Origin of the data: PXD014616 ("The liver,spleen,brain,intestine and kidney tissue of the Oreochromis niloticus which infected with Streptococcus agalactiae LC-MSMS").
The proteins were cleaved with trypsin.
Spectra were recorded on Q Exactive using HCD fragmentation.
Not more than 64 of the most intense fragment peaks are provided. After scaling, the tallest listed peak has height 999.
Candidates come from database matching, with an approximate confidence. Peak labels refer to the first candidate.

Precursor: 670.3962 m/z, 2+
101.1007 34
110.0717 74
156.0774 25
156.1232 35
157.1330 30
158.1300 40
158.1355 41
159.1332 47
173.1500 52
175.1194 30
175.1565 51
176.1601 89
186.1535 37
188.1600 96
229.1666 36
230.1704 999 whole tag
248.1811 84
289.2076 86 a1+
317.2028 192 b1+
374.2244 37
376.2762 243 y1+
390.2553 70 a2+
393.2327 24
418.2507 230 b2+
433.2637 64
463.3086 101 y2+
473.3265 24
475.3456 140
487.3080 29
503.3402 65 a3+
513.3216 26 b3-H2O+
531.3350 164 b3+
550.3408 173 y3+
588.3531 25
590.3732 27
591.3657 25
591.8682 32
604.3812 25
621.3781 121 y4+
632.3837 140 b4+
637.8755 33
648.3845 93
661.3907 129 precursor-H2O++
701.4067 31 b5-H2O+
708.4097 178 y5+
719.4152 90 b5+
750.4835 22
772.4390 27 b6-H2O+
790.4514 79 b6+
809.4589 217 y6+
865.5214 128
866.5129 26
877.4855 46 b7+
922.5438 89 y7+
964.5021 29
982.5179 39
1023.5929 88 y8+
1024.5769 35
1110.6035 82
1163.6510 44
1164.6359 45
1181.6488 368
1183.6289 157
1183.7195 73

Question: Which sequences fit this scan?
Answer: [TMT6plex]-STLTSASSK[TMT6plex], probability 0.99

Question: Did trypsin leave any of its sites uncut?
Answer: There are none.

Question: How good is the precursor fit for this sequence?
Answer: Taking 670.3953 as the calculated m/z, the error equals +1.3 ppm.

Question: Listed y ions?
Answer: y1, y2, y3, y4, y5, y6, y7 and y8.

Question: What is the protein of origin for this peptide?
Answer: Uncharacterized protein (prr36b, A0A669DVN2), residues 137 to 145.